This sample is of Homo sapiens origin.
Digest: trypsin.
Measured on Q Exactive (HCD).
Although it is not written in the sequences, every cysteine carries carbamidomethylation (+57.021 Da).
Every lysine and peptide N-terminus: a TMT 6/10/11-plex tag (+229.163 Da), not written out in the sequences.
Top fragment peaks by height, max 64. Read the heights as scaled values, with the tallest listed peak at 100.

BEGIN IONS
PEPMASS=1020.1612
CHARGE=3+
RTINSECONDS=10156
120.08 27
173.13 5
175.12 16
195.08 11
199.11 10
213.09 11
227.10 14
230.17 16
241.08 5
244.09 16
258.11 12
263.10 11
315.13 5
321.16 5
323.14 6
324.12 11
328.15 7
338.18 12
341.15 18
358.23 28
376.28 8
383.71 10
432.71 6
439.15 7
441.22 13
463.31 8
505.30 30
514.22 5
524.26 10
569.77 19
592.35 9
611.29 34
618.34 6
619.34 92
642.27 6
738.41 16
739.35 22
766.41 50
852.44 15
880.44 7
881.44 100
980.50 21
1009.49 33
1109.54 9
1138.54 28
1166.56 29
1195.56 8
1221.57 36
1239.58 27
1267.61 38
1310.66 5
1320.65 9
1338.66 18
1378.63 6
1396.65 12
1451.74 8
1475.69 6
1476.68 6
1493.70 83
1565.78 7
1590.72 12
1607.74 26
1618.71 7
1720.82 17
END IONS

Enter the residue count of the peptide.
Number of residues: 24.

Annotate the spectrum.
175.12,y1 +R
338.18,y2 +Y
524.26,y3 +W
611.29,y4 +S
739.35,y5 +Q
852.44,y6 +I
980.50,y7 +Q
1109.54,y8 +E
1166.56,y9 +G
1267.61,y10 +T
1396.65,y11 +E
1493.70,y12 +P
1607.74,y13 +N
1720.82,y14 +I
358.23,b2 +GA
505.30,b3 +F
619.34,b4 +N
766.41,b5 +F
881.44,b6 +D
1009.49,b7 +Q
1138.54,b8 +E
1239.58,b9 +T
1338.66,b10 +V
1451.74,b11 +I
1565.78,b12 +N
321.16,y2-NH3
1378.63,y11-H2O
1475.69,y12-H2O
1476.68,y12-NH3
1590.72,y13-NH3
1221.57,b9-H2O
1320.65,b10-H2O
738.41,a5
1310.66,a10
199.11,int(PE-CO)
227.10,int(PE)
244.09,int(DQ)
258.11,int(QE)
263.10,int(FD)
315.13,int(GEQ)
323.14,int(NPE-H2O)
328.15,int(PET)
341.15,int(NPE)
514.22,int(PETGE)
642.27,int(PETGEQ)
120.08,Imm-F
230.17,whole tag

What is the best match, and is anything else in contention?
GAFNFDQETVINPETGEQIQSWYR (confidence 0.99)

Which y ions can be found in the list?
y1, y2, y3, y4, y5, y6, y7, y8, y9, y10, y11, y12, y13 and y14.

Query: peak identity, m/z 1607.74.
Ion: y13. m/z: 1607.74. Corresponds to the last 13 residues (NPETGEQIQSWYR), charge 1+.

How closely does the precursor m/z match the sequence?
The expected m/z is 1020.1630, making the error -1.7 ppm.